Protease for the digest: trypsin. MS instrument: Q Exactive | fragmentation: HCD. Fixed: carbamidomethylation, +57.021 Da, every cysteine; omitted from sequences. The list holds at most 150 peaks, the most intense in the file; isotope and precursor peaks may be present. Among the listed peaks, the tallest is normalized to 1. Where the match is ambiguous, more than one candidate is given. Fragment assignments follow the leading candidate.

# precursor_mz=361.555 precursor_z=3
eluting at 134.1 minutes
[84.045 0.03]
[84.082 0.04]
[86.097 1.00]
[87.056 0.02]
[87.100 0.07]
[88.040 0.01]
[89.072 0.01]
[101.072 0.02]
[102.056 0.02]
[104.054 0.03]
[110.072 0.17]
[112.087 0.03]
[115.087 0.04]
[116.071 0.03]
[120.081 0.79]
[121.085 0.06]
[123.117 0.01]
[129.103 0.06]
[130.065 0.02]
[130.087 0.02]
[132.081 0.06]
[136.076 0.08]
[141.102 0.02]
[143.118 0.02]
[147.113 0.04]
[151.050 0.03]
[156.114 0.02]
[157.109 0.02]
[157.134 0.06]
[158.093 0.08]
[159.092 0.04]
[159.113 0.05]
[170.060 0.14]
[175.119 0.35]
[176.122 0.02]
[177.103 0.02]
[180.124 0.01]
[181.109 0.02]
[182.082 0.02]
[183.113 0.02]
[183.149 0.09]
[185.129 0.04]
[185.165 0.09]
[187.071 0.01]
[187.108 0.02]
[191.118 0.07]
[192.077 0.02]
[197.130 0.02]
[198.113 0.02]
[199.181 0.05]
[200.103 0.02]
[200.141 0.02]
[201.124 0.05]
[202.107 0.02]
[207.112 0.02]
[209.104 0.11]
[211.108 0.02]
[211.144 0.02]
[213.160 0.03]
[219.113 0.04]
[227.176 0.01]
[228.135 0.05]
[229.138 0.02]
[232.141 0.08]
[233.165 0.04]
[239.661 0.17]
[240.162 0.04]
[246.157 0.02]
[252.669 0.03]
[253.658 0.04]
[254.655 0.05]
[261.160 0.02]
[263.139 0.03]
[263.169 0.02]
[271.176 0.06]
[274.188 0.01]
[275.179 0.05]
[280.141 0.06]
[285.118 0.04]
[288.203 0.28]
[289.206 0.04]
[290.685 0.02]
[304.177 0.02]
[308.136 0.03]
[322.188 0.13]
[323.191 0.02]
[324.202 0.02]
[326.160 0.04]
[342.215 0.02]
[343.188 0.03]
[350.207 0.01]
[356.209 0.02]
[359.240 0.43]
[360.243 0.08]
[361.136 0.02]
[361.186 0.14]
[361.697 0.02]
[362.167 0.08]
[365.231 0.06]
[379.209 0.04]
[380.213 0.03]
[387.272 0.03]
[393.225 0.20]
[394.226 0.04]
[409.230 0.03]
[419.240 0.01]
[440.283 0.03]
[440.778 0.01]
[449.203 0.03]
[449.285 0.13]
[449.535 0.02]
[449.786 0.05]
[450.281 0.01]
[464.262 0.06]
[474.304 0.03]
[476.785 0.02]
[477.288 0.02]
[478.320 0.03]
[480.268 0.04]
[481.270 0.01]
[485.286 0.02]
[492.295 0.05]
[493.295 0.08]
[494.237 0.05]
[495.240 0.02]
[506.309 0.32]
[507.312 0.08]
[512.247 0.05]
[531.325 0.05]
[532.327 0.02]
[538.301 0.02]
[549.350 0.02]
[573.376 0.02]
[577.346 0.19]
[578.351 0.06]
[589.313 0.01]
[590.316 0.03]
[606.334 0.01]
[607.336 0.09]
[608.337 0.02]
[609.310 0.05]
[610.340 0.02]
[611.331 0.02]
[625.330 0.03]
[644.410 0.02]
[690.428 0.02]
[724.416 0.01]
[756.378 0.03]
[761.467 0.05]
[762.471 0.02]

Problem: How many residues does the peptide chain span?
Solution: A total of 10 residues.

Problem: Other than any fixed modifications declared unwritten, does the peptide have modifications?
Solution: Modifications to report: none.

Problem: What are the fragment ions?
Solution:
- y1 +R, 175.119
- y2 +L, 288.203
- y3 +A, 359.240
- y3(2+), 180.124
- y6 +IAF, 690.428
- y7 +A, 761.467
- y9(2+) +AH, 485.286
- b2 +LA, 185.129
- b3 +H, 322.188
- b4 +A, 393.225
- b5 +I, 506.309
- b5(2+), 253.658
- b6 +A, 577.346
- b7 +F, 724.416
- y1-H2O, 157.109
- y1-NH3, 158.093
- y2-NH3, 271.176
- y3-NH3, 342.215
- b3-H2O, 304.177
- a2, 157.134
- a4, 365.231
- a6, 549.350
- int AH-CO, 181.109
- int AF-CO, 191.118
- int AH, 209.104
- int AF, 219.113
- int AHA, 280.141
- immonium L/I, 86.097
- immonium H, 110.072
- immonium R-NH3, 112.087
- immonium F, 120.081
- immonium L/I M+1, 87.100
- immonium F M+1, 121.085
- y1 M+1, 176.122
- y2 M+1, 289.206
- b3 M+1, 323.191
- y3 M+1, 360.243
- b4 M+1, 394.226
- b5 M+1, 507.312
- b6 M+1, 578.351
- y7 M+1, 762.471

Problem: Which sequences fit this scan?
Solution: LAHAIAFALR, 0.99

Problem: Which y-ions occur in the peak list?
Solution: y1, y2, y3, y6, y7 and y9.

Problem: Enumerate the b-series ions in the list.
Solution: b2, b3, b4, b5, b6 and b7.